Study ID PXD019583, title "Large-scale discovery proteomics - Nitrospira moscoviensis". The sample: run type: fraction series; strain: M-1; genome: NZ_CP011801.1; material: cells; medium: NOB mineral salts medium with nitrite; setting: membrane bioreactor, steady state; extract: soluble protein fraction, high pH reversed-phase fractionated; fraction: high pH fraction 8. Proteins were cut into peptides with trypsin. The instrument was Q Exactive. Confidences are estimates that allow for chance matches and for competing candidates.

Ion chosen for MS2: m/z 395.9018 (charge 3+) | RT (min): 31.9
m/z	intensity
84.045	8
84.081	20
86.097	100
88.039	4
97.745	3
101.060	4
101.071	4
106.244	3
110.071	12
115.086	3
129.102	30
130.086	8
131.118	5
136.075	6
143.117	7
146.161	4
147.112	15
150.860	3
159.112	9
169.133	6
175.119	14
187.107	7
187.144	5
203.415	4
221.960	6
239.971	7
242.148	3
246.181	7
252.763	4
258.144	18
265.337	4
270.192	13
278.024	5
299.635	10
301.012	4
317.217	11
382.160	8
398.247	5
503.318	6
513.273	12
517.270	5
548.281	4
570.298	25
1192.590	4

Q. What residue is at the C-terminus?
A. Lysine [K].

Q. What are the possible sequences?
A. RLQDGISVAVK
Chance of being right: 99%

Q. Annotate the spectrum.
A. 147.112 y1, 246.181 y2, 317.217 y3, 159.112 y3++, 503.318 y5, 270.192 b2, 398.247 b3, 513.273 b4, 570.298 b5, 129.102 y1-H2O, 130.086 y1-NH3, 187.107 internal SV, 242.148 internal LQ, 258.144 internal GIS, 84.045 immonium Q-NH3, 84.081 immonium K-NH3, 86.097 immonium L/I, 88.039 immonium D, 101.071 immonium Q

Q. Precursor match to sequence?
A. The expected m/z is 395.9032, making the error -3.5 ppm.

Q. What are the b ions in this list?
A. b2, b3, b4 and b5.

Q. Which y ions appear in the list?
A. y1, y2, y3 and y5.

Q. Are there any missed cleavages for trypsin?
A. 1 missed, following R1.